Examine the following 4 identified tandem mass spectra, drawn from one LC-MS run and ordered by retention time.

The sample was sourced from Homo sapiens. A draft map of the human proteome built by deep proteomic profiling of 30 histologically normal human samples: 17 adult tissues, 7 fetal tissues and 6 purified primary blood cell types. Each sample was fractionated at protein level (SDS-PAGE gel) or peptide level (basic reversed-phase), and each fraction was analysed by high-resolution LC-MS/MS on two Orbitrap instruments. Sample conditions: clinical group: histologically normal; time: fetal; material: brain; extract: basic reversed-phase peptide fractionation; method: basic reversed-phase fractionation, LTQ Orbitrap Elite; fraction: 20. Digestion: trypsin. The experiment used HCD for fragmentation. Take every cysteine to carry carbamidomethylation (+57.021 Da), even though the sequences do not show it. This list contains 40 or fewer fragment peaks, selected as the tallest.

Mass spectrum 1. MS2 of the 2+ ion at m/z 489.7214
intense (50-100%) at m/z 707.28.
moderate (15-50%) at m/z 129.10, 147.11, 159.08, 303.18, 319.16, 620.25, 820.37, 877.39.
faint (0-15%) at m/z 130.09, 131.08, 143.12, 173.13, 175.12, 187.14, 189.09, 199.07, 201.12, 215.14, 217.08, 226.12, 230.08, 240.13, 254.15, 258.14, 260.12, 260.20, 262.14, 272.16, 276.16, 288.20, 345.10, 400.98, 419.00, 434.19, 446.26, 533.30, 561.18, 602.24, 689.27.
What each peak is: [(129.10, "y1-H2O"), (130.09, "y1-NH3"), (131.08, "a2"), (147.11, "y1"), (159.08, "b2"), (173.13, "internal LS-CO"), (189.09, "internal SE-CO"), (199.07, "internal SE-H2O"), (201.12, "internal LS"), (217.08, "internal SE"), (230.08, "internal GDG"), (240.13, "internal GLS-H2O"), (254.15, "b3-H2O"), (258.14, "internal GLS"), (262.14, "y2"), (272.16, "b3"), (319.16, "y3"), (345.10, "internal GDGD"), (434.19, "y4"), (602.24, "y6-H2O"), (620.25, "y6"), (689.27, "y7-H2O"), (707.28, "y7"), (820.37, "y8"), (877.39, "y9")]
ID: TGLSEGDGDK
Confidence: 0.99
Formula: C38H63N11O19
Bonds covered: 8 of 9
Protein match: Rho GTPase-activating protein 21 (ARHGAP21, Q5T5U3)

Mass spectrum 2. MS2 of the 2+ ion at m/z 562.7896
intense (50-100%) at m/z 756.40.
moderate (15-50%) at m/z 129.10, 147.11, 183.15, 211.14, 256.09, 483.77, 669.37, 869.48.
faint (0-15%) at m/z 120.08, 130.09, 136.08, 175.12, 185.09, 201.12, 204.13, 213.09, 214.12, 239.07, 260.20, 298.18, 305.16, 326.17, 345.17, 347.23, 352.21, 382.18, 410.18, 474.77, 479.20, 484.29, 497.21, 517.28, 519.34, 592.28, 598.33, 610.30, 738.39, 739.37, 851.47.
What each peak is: [(129.10, "y1-H2O"), (130.09, "y1-NH3"), (147.11, "y1"), (183.15, "internal PL-CO"), (201.12, "internal LS"), (211.14, "internal PL"), (256.09, "b2"), (260.20, "y2"), (298.18, "internal PLS"), (347.23, "y3"), (410.18, "internal SANH"), (474.77, "y9-H2O++"), (483.77, "y9++"), (484.29, "y4"), (598.33, "y5"), (669.37, "y6"), (738.39, "y7-H2O"), (739.37, "y7-NH3"), (756.40, "y7"), (851.47, "y8-H2O"), (869.48, "y8")]
ID: [+43.0058]-DPLSANHSLK
Confidence: 0.99
Formula: C47H77N15O17
Bonds covered: 9 of 9
Protein match: Serine/threonine-protein kinase PAK 2 (PAK2, Q13177)

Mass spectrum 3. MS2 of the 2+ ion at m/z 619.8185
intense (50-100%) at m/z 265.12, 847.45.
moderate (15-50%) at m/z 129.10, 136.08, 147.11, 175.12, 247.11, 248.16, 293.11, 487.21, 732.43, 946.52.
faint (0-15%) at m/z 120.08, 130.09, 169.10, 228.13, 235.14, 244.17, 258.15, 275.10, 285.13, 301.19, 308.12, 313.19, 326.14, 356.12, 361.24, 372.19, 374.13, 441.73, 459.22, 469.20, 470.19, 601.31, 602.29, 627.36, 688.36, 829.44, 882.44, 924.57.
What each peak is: [(129.10, "y1-H2O"), (130.09, "y1-NH3"), (136.08, "immonium Y"), (147.11, "y1"), (228.13, "internal NL"), (248.16, "y2"), (265.12, "a2"), (275.10, "b2-H2O"), (293.11, "b2"), (361.24, "y3"), (372.19, "internal GSNL"), (374.13, "internal N[+0.9840]GSN"), (732.43, "y7"), (829.44, "y8-H2O"), (847.45, "y8"), (946.52, "y9")]
ID: EYVN[+0.9840]GSNLITK
Confidence: 0.99
Formula: C54H87N13O20
Bonds covered: 6 of 10
Protein match: SLIT-ROBO Rho GTPase-activating protein 3 (SRGAP3, O43295)

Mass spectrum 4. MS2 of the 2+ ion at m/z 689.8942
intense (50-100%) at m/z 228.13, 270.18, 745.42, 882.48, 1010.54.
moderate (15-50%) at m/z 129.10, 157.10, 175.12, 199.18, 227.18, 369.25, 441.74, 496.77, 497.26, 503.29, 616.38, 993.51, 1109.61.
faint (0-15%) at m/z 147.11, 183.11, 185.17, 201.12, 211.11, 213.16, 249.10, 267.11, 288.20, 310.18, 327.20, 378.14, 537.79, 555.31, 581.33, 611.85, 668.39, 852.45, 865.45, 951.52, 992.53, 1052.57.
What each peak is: [(129.10, "a1"), (157.10, "b1"), (175.12, "y1"), (185.17, "internal LV-CO"), (213.16, "internal LV"), (228.13, "internal VQ"), (249.10, "internal HE-H2O"), (267.11, "internal HE"), (270.18, "b2"), (288.20, "y2"), (369.25, "b3"), (441.74, "y7++"), (496.77, "y8-H2O++"), (497.26, "y8-NH3++"), (503.29, "y4"), (537.79, "b9-NH3++"), (555.31, "y9++"), (611.85, "y10++"), (616.38, "y5"), (745.42, "y6"), (865.45, "y7-NH3"), (882.48, "y7"), (992.53, "y8-H2O"), (993.51, "y8-NH3"), (1010.54, "y8"), (1109.61, "y9")]
ID: [+43.0058]-LLVQHEINTLR
Confidence: 0.99
Formula: C60H103N19O18
Bonds covered: 9 of 10